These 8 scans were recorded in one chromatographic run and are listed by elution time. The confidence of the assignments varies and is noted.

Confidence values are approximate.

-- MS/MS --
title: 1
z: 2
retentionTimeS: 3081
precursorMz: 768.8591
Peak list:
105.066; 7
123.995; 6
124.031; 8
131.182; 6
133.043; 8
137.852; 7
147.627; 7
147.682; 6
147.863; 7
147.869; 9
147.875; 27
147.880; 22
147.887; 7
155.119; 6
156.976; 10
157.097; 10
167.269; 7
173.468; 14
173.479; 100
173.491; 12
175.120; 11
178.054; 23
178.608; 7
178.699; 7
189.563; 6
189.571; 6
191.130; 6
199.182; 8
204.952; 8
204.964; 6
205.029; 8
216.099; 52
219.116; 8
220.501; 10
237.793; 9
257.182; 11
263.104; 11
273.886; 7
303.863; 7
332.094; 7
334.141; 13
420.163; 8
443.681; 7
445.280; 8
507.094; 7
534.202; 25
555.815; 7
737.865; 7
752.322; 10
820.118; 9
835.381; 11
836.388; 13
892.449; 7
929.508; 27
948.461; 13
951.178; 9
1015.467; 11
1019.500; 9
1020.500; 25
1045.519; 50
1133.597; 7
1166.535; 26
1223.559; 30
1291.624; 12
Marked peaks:
175.120,y1+ +R
948.461,y9+
1019.500,y10+ +A
219.116,a2+
Candidate: M[+15.9949]VGDVAGFGPEQASR, uncertain
Neutral mass: 1535.704 Da

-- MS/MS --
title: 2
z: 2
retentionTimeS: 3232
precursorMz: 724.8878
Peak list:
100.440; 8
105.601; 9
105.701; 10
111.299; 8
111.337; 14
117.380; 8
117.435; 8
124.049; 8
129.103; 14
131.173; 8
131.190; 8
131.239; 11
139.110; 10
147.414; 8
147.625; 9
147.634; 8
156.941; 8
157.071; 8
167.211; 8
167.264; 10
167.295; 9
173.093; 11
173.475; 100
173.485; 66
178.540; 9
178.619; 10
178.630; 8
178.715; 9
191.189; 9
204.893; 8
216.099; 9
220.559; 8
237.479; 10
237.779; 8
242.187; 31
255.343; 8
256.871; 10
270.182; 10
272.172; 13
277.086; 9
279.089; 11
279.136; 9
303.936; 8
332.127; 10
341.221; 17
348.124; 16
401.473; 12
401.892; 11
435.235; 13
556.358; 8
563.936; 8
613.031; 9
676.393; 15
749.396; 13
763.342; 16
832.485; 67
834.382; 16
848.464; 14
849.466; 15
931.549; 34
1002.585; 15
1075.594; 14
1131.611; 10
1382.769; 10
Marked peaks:
676.393,y6+
832.485,y8+ +GV
931.549,y9+ +V
1002.585,y10+ +A
1131.611,y11+ +E
129.103,y1-H2O+
Candidate: AVM[+15.9949]EAVGVTDVLTK, probable
Modified residues: oxidation on M3
Error: +1.3 ppm
Source protein: Small ribosomal subunit protein uS5 (rpsE, Q72CG3)
Neutral mass: 1447.761 Da
Probable co-eluting peptide: NEEGGIVSQVYPR (2+), giving y2+ 272.172, y3+ 435.235, y6+ 749.396, y7+ 848.464, y10+ 1075.594

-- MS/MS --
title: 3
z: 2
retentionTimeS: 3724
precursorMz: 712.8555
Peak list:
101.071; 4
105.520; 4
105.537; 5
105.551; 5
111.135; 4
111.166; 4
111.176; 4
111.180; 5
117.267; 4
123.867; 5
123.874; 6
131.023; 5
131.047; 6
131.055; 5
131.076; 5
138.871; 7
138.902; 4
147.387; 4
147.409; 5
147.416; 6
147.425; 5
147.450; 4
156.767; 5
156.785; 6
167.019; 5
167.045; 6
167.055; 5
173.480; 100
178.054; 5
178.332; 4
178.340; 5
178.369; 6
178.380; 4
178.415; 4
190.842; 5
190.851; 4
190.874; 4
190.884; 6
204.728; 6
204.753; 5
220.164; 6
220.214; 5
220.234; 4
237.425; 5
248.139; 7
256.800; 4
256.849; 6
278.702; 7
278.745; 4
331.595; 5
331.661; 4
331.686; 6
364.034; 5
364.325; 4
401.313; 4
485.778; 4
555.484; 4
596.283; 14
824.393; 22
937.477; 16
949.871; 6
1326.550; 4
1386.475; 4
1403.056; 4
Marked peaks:
596.283,y6+
824.393,y8+ +LD
937.477,y9+ +L
Candidate: SGETLLLDYGSGGR, uncertain
Neutral mass: 1423.696 Da

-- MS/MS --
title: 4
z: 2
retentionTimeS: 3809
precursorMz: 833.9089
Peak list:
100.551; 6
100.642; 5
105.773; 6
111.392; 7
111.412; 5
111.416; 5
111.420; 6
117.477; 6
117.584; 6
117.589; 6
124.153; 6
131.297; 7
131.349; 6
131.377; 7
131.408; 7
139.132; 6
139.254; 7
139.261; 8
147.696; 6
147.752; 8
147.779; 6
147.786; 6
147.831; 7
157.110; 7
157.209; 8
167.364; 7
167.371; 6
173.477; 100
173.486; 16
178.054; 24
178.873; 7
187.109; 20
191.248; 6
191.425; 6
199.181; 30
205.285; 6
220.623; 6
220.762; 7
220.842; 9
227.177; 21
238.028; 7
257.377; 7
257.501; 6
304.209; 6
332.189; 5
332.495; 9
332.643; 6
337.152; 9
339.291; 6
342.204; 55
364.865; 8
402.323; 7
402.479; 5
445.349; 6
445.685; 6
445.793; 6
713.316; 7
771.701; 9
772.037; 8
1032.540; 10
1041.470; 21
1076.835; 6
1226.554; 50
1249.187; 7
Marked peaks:
1041.470,y9+
1226.554,y11+ +GQ
227.177,b2+ +LL
342.204,b3+ +D
199.181,a2+
Candidate: LLDVGQC[+57.0215]NDAYSAIK, probable
Modified residues: carbamidomethylation on C7
Error: +0.0 ppm
Source protein: Hydroxylamine reductase (hcp, A0A0H3A6S9)
Neutral mass: 1665.803 Da

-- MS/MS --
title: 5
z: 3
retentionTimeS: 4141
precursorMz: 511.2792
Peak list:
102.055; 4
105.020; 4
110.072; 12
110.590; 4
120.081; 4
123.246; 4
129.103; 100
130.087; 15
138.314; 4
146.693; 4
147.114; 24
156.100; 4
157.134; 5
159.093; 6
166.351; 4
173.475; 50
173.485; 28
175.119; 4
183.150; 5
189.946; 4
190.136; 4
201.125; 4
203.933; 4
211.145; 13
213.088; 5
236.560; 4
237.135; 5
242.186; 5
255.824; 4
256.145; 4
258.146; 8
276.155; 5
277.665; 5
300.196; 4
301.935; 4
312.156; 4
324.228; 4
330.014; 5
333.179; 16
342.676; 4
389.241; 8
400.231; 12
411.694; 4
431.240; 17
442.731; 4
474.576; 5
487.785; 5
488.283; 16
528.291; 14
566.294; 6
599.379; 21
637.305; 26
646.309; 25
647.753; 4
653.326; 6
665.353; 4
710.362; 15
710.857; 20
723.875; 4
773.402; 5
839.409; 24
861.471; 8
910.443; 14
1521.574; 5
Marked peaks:
175.119,y1+ +R
400.231,y4+ +PAG
528.291,y5+ +Q
665.353,y6+ +H
333.179,y6++
861.471,y8+ +PV
431.240,y8++
487.785,y9++ +L
213.088,b2-H2O+
312.156,b3-H2O+
102.055,a1+
110.072,H immonium
Candidate: ETVLDLPVHQPAGR, probable
Modified residues: none
Error: +0.2 ppm
Source protein: Anaerobic glycerol-3-phosphate dehydrogenase, B subunit, putative (DVU_1939, Q72AQ3)
Neutral mass: 1530.816 Da

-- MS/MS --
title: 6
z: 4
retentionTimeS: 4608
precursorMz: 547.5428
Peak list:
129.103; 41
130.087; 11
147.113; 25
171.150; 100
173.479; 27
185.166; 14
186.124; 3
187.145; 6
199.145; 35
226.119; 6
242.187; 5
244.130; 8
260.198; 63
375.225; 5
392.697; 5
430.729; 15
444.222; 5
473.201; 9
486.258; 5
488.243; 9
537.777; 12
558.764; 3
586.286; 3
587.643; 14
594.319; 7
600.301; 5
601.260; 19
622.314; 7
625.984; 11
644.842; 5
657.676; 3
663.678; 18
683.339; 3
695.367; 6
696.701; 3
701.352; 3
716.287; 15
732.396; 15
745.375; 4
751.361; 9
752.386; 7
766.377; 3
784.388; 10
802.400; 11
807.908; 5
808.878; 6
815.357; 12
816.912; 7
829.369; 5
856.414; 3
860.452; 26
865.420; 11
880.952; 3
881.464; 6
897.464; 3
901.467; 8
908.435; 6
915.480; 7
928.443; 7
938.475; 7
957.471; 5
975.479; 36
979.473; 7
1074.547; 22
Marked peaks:
147.113,y1+ +K
260.198,y2+ +I
375.225,y3+ +D
732.396,y7+
860.452,y9+ +GA
430.729,y9++
975.479,y10+ +D
488.243,y10++
1074.547,y11+ +V
537.777,y11++
594.319,y12++ +I
644.842,y13++ +T
695.367,y14++ +T
752.386,y15++ +N
816.912,y16++ +E
880.952,y17++ +K
587.643,y17+++
938.475,y18++ +D
625.984,y18+++
663.678,y19+++ +I
696.701,y20+++ +V
199.145,b2+ +VV
129.103,y1-H2O+
130.087,y1-NH3+
242.187,y2-H2O+
957.471,y10-H2O+
807.908,y16-H2O++
171.150,a2+
186.124,int. GK
244.130,int. DK
486.258,int. IDKE
Candidate: VVIDKENTTIVDGAGKGDDIK, secure
Modified residues: none
Error: -0.4 ppm
Source protein: Chaperonin GroEL (groEL, Q72AL6)
Neutral mass: 2186.142 Da

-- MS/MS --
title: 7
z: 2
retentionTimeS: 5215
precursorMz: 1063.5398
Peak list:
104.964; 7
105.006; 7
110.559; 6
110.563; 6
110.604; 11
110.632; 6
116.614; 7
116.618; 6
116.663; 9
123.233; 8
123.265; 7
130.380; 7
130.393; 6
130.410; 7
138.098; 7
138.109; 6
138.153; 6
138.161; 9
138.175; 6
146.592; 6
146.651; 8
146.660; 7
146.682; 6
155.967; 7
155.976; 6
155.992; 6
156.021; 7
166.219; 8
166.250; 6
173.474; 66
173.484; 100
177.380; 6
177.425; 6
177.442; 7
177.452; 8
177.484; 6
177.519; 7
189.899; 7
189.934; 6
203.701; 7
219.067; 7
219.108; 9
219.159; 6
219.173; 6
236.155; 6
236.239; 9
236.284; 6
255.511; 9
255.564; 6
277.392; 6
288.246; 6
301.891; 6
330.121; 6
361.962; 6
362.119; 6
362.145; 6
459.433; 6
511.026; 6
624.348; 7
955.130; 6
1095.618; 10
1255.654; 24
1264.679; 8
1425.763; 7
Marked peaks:
1095.618,y11+
1255.654,y12+ +C[+57.0215]
1425.763,y14+ +AV
Candidate: ALC[+57.0215]DAGIAVC[+57.0215]PDLGSLPAAVR, uncertain
Neutral mass: 2125.065 Da

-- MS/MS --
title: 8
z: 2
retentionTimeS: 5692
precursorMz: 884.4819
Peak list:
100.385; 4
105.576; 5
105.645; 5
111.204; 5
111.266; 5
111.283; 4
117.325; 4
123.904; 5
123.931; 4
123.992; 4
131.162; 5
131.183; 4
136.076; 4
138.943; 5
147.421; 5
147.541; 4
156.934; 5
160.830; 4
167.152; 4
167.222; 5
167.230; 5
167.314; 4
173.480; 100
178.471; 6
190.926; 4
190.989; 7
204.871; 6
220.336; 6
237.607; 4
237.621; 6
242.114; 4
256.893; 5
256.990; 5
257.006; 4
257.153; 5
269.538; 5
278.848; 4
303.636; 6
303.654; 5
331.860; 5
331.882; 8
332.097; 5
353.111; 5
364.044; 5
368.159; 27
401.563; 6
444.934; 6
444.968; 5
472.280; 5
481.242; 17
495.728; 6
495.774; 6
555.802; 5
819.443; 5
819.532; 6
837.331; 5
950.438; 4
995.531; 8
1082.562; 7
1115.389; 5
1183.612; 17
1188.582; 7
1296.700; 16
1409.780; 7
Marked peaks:
995.531,y8+
1082.562,y9+ +S
1183.612,y10+ +T
1296.700,y11+ +L
1409.780,y12+ +L
472.280,b5+
242.114,b3-H2O+
Candidate: GTTVLLTSHVVQELDR, probable
Modified residues: none
Error: -1.9 ppm
Source protein: ABC transporter, ATP-binding protein (DVU_2380, Q729H1)
Neutral mass: 1766.949 Da

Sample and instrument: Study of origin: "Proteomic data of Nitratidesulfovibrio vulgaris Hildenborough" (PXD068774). The sample was prepared from Nitratidesulfovibrio vulgaris str. Hildenborough. The sample: strain: Hildenborough DSM 644; material: whole cell pellet; treatment: no sulfamethoxazole; dose: 0 µM; medium: hydrogen, acetate, sulfate; time: day 31, late stationary phase; extract: tryptic digest of crude extract. The peptides come from proteins digested with trypsin. Spectra were acquired by HCD fragmentation; the instrument was Orbitrap Fusion.